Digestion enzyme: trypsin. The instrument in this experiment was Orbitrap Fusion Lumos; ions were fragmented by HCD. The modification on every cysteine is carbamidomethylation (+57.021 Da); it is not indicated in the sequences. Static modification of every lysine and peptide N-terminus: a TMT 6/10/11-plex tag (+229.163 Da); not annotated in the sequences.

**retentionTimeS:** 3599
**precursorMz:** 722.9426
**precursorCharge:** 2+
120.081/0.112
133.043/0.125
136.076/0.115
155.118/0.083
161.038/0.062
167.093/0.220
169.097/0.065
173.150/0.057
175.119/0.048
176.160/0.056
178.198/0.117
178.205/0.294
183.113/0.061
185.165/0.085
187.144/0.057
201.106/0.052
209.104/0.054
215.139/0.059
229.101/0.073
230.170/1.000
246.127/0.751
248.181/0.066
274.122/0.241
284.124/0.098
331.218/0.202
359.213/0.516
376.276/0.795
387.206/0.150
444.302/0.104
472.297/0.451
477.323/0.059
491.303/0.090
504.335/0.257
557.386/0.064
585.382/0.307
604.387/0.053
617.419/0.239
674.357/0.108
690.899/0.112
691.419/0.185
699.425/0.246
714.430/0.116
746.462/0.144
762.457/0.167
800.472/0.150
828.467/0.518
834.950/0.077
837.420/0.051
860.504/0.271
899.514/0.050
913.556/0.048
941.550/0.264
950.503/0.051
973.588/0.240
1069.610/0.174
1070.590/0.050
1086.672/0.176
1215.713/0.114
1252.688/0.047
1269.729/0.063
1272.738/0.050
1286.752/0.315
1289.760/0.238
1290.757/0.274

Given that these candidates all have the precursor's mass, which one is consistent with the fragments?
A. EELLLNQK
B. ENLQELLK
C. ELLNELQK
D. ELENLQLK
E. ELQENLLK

The answer is C, ELLNELQK. Count of matched b and y ions: 7 for A, 4 for B, 14 for C, 8 for D and 6 for E.

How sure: secure
What each peak is: cleaved tag at 230.170; a1 at 331.218; b1 at 359.213; y1 at 376.276; a2 at 444.302; b2 at 472.297; y2 at 504.335; a3 at 557.386; b3 at 585.382; y3 at 617.419; b4 at 699.425; prec-NH3++ at 714.430; y4 at 746.462; a5 at 800.472; b5 at 828.467; y5 at 860.504; a6 at 913.556; b6 at 941.550; y6 at 973.588; b7 at 1069.610; y7 at 1086.672